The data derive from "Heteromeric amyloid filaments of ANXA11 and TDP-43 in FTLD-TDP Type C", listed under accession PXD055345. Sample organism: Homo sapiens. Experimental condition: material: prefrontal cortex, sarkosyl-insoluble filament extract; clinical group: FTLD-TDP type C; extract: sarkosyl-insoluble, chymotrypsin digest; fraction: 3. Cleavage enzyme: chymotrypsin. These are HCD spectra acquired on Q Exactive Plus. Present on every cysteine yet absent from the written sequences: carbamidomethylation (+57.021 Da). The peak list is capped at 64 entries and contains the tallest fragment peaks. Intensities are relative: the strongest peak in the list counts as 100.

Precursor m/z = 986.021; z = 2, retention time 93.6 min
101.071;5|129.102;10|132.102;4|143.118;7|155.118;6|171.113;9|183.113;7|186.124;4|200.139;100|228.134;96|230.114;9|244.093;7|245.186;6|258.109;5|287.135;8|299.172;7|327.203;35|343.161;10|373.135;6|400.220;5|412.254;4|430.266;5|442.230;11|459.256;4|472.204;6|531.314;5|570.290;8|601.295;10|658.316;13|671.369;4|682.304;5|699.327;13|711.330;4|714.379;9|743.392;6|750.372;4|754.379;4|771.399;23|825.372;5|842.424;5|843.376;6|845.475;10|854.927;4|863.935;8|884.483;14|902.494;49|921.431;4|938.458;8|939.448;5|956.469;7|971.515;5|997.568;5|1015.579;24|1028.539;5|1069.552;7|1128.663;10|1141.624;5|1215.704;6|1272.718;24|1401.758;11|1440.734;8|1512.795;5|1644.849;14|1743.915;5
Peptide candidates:
- NIVDQEGSLLGKGETQGLL	almost certain
Formula: C84H143N23O31 | Theoretical neutral mass: 1970.0320 Da | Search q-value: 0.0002 | From protein: SURP and G-patch domain-containing protein 2 (SUGP2, Q8IX01) | Protein positions: 217-235 | Taxon: Homo sapiens | Observed mass: 1970.027 Da | Stretches of unproven order: N1-I2, K12-E14, Q16-G17
Labelled peaks:
a2	200.139
b2	228.134
y9	902.494
b3	327.203
y10	1015.579
y13	1272.718
b15(2+)	771.399
y9-H2O	884.483
y16	1644.849
b6	699.327
b4	442.230
y14	1401.758
y8	845.475
internal VDQ	343.161
y11	1128.663
internal TQ	230.114
internal LG	171.113
b17(2+)	863.935
internal TQG	287.135
b14	1440.734
b9-H2O	938.458
b5	570.290
internal DQ	244.093
internal QGL	299.172
b9	956.469
internal LG-CO	143.118
b10	1069.552
internal VDQE	472.204
internal DQE	373.135
y12	1215.704
b8	843.376
y2	245.186
y4	430.266
y17	1743.915
b6-NH3	682.304
y15-NH3	1512.795
b8-H2O	825.372
b9-NH3	939.448
imm Q	101.071
internal QE	258.109
internal TQGL	400.220
y10-H2O	997.568
y5	531.314
y1	132.102
y4-H2O	412.254
b17-H2O(2+)	854.927
internal GK	186.124